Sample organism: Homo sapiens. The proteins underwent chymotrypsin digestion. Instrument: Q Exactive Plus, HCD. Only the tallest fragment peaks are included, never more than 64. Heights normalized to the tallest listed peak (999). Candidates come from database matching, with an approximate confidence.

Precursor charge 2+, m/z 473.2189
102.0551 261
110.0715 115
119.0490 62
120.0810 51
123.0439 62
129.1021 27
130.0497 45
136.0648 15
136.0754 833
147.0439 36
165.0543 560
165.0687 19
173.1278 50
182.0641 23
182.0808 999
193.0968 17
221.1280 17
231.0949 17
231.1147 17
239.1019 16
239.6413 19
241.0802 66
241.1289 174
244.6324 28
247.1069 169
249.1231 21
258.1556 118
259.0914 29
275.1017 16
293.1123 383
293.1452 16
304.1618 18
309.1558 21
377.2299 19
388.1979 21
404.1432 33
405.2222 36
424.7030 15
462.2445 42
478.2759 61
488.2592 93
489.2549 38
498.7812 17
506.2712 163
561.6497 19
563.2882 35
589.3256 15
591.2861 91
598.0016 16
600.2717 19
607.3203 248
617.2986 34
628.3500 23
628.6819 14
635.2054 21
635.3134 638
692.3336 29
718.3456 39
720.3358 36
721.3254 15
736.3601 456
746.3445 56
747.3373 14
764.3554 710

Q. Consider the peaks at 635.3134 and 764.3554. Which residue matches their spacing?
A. Measured gap 129.0420 versus residue mass 129.0426: a match to glutamate (E).

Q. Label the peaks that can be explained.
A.
mz,ion
182.08,y1
258.16,b2
405.22,b3
506.27,b4
635.31,b5
764.36,b6
293.11,y2-H2O
241.13,b2-NH3
388.20,b3-NH3
488.26,b4-H2O
244.63,b4-H2O^2
617.30,b5-H2O
309.16,b5-H2O^2
746.34,b6-H2O
377.23,a3
478.28,a4
607.32,a5
736.36,a6
221.13,internal FT-CO
231.09,internal TE
231.11,internal FT-H2O
241.08,internal EE-H2O
249.12,internal FT
259.09,internal EE
102.06,E immonium
120.08,F immonium
136.08,Y immonium

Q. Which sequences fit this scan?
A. TRFTEEY
P(correct): 99%

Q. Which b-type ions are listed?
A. b2, b3, b4, b5 and b6.

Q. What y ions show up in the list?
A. y1.

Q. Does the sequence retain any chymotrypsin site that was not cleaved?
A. 1, located after F3.